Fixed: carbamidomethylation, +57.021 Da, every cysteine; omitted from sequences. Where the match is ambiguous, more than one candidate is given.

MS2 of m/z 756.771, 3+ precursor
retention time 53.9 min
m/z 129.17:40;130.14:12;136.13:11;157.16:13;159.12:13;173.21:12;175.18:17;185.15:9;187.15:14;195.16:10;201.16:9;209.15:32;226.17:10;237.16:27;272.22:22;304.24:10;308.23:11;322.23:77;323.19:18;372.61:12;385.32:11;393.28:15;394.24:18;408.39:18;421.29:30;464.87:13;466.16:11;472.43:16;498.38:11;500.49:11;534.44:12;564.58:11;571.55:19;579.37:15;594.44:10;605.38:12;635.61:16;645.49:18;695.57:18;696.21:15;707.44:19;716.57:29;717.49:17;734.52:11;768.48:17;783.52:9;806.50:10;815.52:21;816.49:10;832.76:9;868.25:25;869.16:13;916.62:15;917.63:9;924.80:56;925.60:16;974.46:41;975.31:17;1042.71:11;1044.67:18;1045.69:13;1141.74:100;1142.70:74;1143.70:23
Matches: {"LAHVLAEHGAKPGATVAFLIPR": "99%"}
PTMs: none
Calculated monoisotopic mass: 2267.2903 Da
Bond coverage: 18 of 21
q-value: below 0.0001
Neutral mass: 2267.291 Da
Marked peaks:
m/z 129.17:40 (unknown);130.14:12 (unknown);136.13:11 (unknown);157.16:13 (a2 or y1-H2O);159.12:13 (unknown);173.21:12 (unknown);175.18:17 (y1);185.15:9 (b2);187.15:14 (unknown);195.16:10 (unknown);201.16:9 (unknown);209.15:32 (unknown);226.17:10 (unknown);237.16:27 (unknown);272.22:22 (y2);304.24:10 (b3-H2O);308.23:11 (unknown);322.23:77 (b3);323.19:18 (unknown);372.61:12 (unknown);385.32:11 (y3);393.28:15 (a4);394.24:18 (unknown);408.39:18 (y7 2+);421.29:30 (b4);464.87:13 (b9 2+);466.16:11 (unknown);472.43:16 (unknown);498.38:11 (y4);500.49:11 (b10 2+);534.44:12 (b5);564.58:11 (b11 2+);571.55:19 (y11 2+);579.37:15 (y17 3+);594.44:10 (unknown);605.38:12 (b6);635.61:16 (y12 2+);645.49:18 (y5);695.57:18 (unknown);696.21:15 (unknown);707.44:19 (unknown);716.57:29 (y6);717.49:17 (y6 isotope);734.52:11 (b7);768.48:17 (unknown);783.52:9 (unknown);806.50:10 (unknown);815.52:21 (y7);816.49:10 (y7 isotope);832.76:9 (y16 2+);868.25:25 (y17 2+);869.16:13 (unknown);916.62:15 (y8);917.63:9 (y8 isotope);924.80:56 (y18 2+);925.60:16 (unknown);974.46:41 (y19 2+);975.31:17 (unknown);1042.71:11 (y20 2+);1044.67:18 (y10);1045.69:13 (y10 isotope);1141.74:100 (y11);1142.70:74 (y11 isotope);1143.70:23 (unknown)

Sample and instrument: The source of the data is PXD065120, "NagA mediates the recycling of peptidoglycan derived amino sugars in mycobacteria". The sample comes from Mycolicibacterium smegmatis. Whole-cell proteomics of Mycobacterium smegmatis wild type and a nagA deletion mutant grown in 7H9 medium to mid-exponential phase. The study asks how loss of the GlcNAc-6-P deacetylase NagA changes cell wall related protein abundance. Experimental condition: material: whole cells; medium: Middlebrook 7H9; time: mid-exponential phase (OD600 0.8); genotype: wild type. Digested with trypsin. MS used: Orbitrap Fusion. The fragment scans are low resolution (about ±0.5 m/z).